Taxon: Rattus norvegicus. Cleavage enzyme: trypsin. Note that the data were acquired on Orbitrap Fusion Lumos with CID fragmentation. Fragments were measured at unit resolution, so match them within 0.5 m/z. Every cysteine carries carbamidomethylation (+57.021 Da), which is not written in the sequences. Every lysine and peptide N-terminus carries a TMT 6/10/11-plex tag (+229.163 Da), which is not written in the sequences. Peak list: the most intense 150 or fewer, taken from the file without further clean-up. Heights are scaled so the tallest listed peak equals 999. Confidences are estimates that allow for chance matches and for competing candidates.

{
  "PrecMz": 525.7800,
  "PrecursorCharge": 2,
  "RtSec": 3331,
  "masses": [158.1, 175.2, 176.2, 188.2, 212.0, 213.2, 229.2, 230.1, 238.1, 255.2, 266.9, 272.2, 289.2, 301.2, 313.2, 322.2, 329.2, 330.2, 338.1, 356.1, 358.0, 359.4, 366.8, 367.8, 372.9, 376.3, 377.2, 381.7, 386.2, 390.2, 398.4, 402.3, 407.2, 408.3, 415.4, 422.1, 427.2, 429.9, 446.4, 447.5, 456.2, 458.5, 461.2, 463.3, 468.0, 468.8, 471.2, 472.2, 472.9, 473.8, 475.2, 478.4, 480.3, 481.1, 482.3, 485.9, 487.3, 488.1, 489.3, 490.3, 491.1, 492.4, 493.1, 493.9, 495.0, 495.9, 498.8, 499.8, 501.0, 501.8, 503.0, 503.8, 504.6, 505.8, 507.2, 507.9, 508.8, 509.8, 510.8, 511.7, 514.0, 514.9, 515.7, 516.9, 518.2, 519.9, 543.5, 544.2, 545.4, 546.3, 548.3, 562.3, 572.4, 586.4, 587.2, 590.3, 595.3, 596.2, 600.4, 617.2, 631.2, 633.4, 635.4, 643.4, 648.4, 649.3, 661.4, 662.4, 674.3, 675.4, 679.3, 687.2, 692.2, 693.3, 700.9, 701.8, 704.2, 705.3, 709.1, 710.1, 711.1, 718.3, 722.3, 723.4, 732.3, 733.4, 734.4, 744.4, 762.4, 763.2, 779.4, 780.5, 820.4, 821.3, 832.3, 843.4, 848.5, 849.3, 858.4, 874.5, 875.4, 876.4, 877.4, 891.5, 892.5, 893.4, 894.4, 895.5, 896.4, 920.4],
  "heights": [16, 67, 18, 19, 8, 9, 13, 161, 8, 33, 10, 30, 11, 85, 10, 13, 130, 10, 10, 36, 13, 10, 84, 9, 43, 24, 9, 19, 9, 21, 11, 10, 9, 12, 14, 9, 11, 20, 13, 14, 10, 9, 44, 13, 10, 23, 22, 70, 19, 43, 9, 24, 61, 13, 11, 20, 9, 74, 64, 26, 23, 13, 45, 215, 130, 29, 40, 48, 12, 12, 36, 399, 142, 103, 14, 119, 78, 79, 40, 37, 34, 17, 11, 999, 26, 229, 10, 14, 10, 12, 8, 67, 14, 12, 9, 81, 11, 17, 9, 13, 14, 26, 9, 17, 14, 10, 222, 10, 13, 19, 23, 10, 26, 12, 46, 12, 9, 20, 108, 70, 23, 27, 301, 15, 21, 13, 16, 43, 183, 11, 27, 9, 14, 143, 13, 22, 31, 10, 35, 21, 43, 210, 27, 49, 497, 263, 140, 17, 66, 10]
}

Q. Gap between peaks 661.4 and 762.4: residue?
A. That is a gap of 101.0, so it matches threonine (T) (residue mass 101.0).

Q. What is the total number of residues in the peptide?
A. Number of residues: 7.

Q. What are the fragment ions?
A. 175.2 y1 | 390.2 y3 | 722.3 y6 | 329.2 b1 | 489.3 b2 | 590.3 b3 | 661.4 b4 | 762.4 b5 | 876.4 b6 | 272.2 y2-NH3 | 705.3 y6-NH3 | 471.2 b2-H2O | 744.4 b5-H2O | 858.4 b6-H2O | 301.2 a1 | 848.5 a6 | 516.9 precursor-H2O 2+ | 490.3 b2 iso1 | 662.4 b4 iso1 | 723.4 y6 iso1 | 763.2 b5 iso1 | 877.4 b6 iso1

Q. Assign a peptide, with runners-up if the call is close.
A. VCTATNR (prob. 99%)

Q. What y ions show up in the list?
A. y1, y3 and y6.

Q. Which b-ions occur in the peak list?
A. b1, b2, b3, b4, b5 and b6.

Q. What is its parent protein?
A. Heparan sulfate proteoglycan 2 (Hspg2, F1LTJ5), residues 3652 to 3658 (shared; other genes: 1).

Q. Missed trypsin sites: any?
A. Missed cleavages: none.